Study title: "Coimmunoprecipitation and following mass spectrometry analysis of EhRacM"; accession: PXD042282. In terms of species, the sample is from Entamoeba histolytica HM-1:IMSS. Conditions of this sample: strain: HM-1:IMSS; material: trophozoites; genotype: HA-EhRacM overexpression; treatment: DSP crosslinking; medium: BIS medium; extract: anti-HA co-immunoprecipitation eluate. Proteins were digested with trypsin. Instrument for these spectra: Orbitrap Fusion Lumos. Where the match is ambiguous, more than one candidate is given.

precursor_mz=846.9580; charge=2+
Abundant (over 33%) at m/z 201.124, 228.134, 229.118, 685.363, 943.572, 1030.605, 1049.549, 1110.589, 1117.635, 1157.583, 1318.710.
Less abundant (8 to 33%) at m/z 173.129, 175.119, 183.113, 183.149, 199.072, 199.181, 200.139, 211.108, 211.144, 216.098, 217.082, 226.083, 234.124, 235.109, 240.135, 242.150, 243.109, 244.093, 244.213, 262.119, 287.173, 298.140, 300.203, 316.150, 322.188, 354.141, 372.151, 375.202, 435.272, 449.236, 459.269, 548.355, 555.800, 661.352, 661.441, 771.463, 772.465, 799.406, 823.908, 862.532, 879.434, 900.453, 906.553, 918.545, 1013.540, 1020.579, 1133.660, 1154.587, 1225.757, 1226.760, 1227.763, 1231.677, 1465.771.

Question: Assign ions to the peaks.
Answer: y8 = 943.57, b2 = 228.13, y12 = 1318.71, y9 = 1030.61, y10 = 1117.64, y11 = 1231.68, a2 = 200.14, y1 = 175.12, y13 = 1465.77, y4 = 548.36, b2-NH3 = 211.11, b3 = 375.20, y2 = 322.19, y5 = 661.44, y3 = 435.27

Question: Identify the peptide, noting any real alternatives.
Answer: INFSNSSPNAILLFR (0.99)

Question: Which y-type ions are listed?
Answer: y1, y2, y3, y4, y5, y8, y9, y10, y11, y12 and y13.

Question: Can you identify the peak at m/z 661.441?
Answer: It is y5 at m/z 661.441: the last 5 residues (ILLFR), charge 1+.

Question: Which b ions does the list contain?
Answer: b2 and b3.

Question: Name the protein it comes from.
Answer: Ran-binding protein, putative (EHI_009630, C4LZ37), residues 772 to 786.